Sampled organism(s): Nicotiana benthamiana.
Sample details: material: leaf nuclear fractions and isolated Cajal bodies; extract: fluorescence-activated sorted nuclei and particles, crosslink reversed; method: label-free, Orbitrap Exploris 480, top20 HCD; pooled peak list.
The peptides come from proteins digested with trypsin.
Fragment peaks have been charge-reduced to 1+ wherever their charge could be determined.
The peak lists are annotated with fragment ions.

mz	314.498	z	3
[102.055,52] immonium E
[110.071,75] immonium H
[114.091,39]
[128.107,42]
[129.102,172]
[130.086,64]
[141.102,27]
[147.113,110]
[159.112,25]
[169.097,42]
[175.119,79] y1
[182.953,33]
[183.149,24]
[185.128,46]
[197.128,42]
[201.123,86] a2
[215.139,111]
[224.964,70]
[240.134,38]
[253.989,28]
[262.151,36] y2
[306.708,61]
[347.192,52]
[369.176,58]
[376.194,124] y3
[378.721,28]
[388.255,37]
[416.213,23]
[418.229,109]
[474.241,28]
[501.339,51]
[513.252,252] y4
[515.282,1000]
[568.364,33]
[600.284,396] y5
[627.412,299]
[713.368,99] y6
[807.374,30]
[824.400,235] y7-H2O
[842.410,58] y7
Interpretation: VELSHNSR (0.99)
Chemical formula: C38H64N14O14
Monoisotopic mass: 940.4726 Da
Share of listed intensity explained: 35%
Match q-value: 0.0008
Measured neutral mass: 940.472 Da
Order not fixed by the main ion series: none